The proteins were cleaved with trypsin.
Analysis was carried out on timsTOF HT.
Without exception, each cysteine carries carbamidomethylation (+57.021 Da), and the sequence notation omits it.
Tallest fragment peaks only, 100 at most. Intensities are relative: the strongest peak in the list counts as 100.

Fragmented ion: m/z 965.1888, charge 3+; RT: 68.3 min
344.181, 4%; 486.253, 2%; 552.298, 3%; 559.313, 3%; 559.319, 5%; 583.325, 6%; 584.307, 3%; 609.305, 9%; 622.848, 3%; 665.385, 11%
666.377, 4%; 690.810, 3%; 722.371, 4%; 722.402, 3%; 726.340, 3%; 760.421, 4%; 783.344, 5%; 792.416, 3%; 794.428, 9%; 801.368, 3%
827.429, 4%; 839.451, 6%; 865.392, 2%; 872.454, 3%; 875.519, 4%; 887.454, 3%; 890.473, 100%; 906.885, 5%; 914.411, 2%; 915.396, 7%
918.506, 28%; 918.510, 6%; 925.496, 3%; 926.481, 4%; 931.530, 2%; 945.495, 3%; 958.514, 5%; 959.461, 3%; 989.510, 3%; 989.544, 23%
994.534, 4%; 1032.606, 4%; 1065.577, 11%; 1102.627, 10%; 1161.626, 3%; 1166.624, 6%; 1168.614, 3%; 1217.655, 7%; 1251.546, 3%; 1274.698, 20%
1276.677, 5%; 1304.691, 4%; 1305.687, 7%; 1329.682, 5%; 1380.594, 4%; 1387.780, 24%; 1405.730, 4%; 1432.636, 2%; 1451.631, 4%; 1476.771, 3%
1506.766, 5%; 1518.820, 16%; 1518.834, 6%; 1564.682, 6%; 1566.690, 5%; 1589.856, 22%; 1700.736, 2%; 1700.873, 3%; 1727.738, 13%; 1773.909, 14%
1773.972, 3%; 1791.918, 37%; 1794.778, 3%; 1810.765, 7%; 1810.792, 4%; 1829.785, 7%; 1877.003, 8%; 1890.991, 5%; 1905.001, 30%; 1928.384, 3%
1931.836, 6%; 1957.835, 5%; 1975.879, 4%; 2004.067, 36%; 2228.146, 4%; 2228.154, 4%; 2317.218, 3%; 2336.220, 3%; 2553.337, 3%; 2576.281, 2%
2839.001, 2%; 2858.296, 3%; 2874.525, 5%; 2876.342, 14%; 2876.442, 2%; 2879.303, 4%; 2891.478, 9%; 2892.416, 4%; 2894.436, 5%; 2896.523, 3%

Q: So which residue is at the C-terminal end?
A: Lysine, symbol K.

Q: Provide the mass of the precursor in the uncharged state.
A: 2892.545 Da; that is (m/z − 1.00728) times 3.

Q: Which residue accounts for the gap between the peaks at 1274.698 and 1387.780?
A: The gap comes to 113.082. The residue that fits is leucine or isoleucine (L/I), residue mass 113.084.

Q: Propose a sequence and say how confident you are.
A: VMHIALPIGNDLLMASDIVPSFGQNLK
Reliability: 99%
Runners-up: nothing close

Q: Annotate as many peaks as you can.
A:
552.298 b5
559.319 y5
665.385 b6
875.519 b8
887.454 b17-H2O++
890.473 y8
989.544 y9
1102.627 y10
1217.655 y11
1274.698 b12
1304.691 y12
1305.687 y12 M+1
1387.780 b13
1506.766 y14
1518.820 b14
1589.856 b15
1773.909 b17-H2O
1791.918 b17
1877.003 a18
1905.001 b18
2004.067 b19
2317.218 b22-H2O
Probable second peptide in the scan: KNNGVCIMDFAEANYTFPVINSNFK (3+, m/z 965.12): y5 609.305, y8 918.506, y9 1065.577, y10 1166.624, y11 1329.682, b14 1564.682, b17 1975.879